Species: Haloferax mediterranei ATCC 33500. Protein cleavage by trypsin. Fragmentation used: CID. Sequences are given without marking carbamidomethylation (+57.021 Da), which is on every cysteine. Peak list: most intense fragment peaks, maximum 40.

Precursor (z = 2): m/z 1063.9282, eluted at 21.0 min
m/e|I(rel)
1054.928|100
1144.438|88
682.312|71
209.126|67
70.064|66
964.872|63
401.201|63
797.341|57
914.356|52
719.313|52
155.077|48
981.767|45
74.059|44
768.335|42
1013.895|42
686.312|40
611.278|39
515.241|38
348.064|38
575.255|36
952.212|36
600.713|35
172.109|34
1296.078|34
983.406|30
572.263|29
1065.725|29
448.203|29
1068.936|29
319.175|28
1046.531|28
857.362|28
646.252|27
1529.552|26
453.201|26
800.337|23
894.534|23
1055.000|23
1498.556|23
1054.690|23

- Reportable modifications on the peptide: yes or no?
  Negative.

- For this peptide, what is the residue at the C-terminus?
  Arginine, i.e. R.

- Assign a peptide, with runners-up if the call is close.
  TPTTGGGGGGGGGDDADDAYESGR
Confidence: 0.99

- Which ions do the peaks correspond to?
    1054.928 prec-H2O++
  1144.438 b(15)
  682.312 y(6)
  70.064 imm(P)
  964.872 y(22)++
  401.201 b(4)
  797.341 y(7)
  914.356 y(21)++
  74.059 a(1)
  686.312 b(9)
  611.278 y(5)
  515.241 b(6)
  983.406 y(9)
  572.263 b(7)
  319.175 y(3)
  857.362 b(12)
  1498.556 y(16)

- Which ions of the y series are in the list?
  y3, y5, y6, y7, y9, y16, y21 and y22.